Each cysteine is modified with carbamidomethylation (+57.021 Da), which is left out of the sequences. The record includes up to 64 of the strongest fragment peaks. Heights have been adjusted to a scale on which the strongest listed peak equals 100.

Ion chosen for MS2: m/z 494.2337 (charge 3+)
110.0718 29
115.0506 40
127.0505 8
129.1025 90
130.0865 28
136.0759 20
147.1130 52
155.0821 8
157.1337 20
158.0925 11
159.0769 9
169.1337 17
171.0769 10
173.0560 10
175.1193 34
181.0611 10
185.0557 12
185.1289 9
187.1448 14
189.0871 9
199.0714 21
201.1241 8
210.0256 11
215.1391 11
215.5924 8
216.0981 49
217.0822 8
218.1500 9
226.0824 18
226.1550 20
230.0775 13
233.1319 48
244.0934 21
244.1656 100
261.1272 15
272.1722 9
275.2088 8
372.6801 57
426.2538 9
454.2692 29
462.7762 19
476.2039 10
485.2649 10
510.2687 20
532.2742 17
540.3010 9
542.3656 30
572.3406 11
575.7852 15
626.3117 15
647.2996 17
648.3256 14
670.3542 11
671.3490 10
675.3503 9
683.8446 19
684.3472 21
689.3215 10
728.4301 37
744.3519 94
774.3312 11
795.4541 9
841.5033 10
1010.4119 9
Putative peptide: GGDTMSHTEAHIPK (very likely)
PTMs: none
Elemental formula: C61H97N19O22S
Error: +1.1 ppm
Intensity explained: 31%
Bonds covered: 6 of 13
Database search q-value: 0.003
Protein match: Uncharacterized protein (Esi_0067_0079, D7G5T2)
Position in protein: 142-155
Precursor neutral mass: 1479.679 Da
Order not fixed by the main ion series: S6-I12
Fragment assignments:
110.0718 29 imm. H
115.0506 40 b2
127.0505 8 n/a
129.1025 90 y1-H2O
130.0865 28 y1-NH3
136.0759 20 n/a
147.1130 52 y1
155.0821 8 n/a
157.1337 20 n/a
158.0925 11 n/a
159.0769 9 n/a
169.1337 17 n/a
171.0769 10 n/a
173.0560 10 n/a
175.1193 34 n/a
181.0611 10 n/a
185.0557 12 n/a
185.1289 9 n/a
187.1448 14 n/a
189.0871 9 n/a
199.0714 21 n/a
201.1241 8 n/a
210.0256 11 n/a
215.1391 11 n/a
215.5924 8 n/a
216.0981 49 n/a
217.0822 8 n/a
218.1500 9 n/a
226.0824 18 n/a
226.1550 20 y2-H2O
230.0775 13 b3
233.1319 48 n/a
244.0934 21 n/a
244.1656 100 y2
261.1272 15 n/a
272.1722 9 n/a
275.2088 8 n/a
372.6801 57 n/a
426.2538 9 n/a
454.2692 29 n/a
462.7762 19 n/a
476.2039 10 n/a
485.2649 10 n/a
510.2687 20 y9^2
532.2742 17 n/a
540.3010 9 n/a
542.3656 30 n/a
572.3406 11 n/a
575.7852 15 y10^2
626.3117 15 y11^2
647.2996 17 n/a
648.3256 14 n/a
670.3542 11 n/a
671.3490 10 n/a
675.3503 9 n/a
683.8446 19 n/a
684.3472 21 n/a
689.3215 10 n/a
728.4301 37 n/a
744.3519 94 n/a
774.3312 11 n/a
795.4541 9 n/a
841.5033 10 n/a
1010.4119 9 n/a

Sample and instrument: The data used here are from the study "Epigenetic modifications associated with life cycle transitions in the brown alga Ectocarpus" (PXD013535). Organism of origin: Ectocarpus siliculosus. Protein digestion was performed with trypsin. Which instrument and fragmentation? Q Exactive HF-X and HCD.